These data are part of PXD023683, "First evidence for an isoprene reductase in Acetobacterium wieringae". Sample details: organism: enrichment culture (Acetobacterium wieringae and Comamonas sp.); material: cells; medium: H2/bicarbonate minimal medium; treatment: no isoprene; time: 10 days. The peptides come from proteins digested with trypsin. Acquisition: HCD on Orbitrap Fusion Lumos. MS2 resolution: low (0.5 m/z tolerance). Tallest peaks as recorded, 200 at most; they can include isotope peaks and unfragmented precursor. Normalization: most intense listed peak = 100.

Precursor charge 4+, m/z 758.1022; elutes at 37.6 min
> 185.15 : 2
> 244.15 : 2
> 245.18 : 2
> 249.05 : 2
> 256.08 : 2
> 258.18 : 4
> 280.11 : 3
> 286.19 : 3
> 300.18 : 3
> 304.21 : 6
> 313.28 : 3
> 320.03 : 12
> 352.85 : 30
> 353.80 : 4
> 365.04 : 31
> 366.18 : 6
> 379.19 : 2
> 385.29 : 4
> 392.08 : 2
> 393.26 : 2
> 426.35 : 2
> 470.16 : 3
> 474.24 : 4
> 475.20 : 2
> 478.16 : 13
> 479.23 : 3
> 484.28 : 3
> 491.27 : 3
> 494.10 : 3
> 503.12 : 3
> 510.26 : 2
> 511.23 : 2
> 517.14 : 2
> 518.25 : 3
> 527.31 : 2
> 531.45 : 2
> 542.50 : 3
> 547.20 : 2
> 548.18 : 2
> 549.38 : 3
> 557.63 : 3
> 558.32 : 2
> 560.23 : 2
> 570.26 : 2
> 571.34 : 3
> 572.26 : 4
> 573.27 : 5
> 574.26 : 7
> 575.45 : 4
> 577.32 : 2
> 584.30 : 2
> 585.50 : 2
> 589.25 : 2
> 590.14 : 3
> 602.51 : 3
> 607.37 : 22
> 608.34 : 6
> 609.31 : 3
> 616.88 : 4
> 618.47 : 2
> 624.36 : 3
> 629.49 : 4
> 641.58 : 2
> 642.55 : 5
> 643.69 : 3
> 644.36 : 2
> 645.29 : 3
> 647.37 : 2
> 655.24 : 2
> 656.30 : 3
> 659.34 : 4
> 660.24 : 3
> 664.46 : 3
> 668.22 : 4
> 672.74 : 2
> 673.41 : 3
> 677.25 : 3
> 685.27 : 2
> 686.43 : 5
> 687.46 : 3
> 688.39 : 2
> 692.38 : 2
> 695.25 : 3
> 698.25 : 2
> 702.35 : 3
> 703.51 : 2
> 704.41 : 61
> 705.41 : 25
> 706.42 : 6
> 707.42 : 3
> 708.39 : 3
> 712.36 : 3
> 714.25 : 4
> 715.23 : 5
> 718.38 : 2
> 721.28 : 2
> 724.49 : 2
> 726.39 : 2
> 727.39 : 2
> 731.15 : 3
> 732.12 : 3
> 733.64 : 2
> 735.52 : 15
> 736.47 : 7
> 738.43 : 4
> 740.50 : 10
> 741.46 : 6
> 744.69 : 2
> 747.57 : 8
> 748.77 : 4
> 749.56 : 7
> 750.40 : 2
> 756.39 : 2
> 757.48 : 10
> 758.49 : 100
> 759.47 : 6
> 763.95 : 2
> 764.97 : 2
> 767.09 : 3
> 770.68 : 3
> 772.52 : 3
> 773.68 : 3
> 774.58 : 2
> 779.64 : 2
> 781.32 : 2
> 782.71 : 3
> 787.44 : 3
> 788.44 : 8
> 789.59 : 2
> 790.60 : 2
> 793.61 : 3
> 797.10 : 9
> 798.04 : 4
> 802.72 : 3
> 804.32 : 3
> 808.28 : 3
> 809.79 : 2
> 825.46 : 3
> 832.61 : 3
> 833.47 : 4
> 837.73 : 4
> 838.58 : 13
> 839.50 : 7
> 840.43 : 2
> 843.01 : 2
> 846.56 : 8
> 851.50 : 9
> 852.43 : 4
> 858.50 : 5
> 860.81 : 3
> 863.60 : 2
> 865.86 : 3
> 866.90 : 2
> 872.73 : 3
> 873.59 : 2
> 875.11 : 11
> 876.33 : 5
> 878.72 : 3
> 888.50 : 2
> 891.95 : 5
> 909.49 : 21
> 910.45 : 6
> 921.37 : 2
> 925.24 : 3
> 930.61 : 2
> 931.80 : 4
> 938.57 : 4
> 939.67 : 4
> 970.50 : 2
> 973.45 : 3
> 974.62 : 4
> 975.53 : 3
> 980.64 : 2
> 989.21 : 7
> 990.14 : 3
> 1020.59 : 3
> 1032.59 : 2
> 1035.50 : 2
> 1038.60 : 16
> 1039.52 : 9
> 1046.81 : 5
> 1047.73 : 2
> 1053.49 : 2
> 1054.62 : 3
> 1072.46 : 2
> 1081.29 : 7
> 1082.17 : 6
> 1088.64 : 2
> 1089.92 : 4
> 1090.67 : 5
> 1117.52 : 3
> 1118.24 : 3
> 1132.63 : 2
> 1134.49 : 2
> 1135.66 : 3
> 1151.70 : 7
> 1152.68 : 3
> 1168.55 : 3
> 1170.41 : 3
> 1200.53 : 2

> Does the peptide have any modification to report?
No reportable modification.

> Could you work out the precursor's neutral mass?
A neutral mass of 3028.380 Da follows from (m/z − 1.00728) × 4.

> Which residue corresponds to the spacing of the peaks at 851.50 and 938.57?
A difference of 87.07 is observed; it matches serine (S), residue mass 87.03.

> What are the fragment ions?
352.85  y6++
474.24  b4
510.26  y4
607.37  y5
608.34  y5 M+1
659.34  b6
686.43  y6-H2O
704.41  y6
705.41  y6 M+1
747.57  b13++
797.10  b14++
846.56  b15++
851.50  y7
852.43  y7 M+1
875.11  b16++
938.57  y8
989.21  b18++
1046.81  b19++
1053.49  y9
1081.29  b20-H2O++
1117.52  b10
1168.55  y10

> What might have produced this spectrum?
KTEDNANNDDKTFVVGLDDSFPPMGFR - 99%